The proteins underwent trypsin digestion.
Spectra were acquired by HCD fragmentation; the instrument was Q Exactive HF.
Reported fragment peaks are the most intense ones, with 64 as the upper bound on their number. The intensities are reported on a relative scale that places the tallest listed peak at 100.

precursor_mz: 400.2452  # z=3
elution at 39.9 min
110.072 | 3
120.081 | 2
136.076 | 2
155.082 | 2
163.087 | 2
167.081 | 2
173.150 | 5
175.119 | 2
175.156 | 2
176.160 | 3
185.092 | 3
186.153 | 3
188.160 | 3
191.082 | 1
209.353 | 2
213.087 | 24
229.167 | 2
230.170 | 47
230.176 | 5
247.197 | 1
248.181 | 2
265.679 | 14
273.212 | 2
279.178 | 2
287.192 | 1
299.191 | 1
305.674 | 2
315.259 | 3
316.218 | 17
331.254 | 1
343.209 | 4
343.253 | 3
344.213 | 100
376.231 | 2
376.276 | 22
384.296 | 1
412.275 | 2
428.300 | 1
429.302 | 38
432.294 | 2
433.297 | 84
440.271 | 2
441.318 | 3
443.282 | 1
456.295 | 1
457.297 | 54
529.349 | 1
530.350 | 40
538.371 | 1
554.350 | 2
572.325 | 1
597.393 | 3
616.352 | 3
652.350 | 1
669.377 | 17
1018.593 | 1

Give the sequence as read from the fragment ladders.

Precursor m/z 400.2452, charge 3+, neutral mass 1197.714 Da.

y ions read from the C-terminal end; the starting point is water plus a proton (19.018):
y1 376.276: +357.258 = K(+229.16)
y2 433.297: +57.021 = G
y3 530.350: +97.053 = P
From the end of the y ladder to the whole peptide (MH+): 668.37 = residues left unassigned

Take a proton (1.007) as the start and read the b series from the N-terminus:
b1 344.213: +343.206 = N with the terminal +229.16
b2 457.297: +113.084 = L/I
b3 554.350: +97.053 = P
b4 669.377: +115.027 = D
From the last b ion to the whole peptide (MH+, less water): 511.33 = residues left unassigned

For the matched peptide, (tmt)-NLPDPGK(tmt), the calculated mass is 1197.712 Da. The steps do not tell L from I, so the letters chosen there are not shown by the ladders.

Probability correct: 98%
Ion assignments: 155.08 internal PG, 185.09 internal PD-CO, 213.09 internal PD, 230.17 intact tag, 265.68 y3++, 316.22 a1, 344.21 b1, 376.28 y1, 429.30 a2, 433.30 y2, 440.27 b2-NH3, 457.30 b2, 530.35 y3, 554.35 b3, 652.35 b4-NH3, 669.38 b4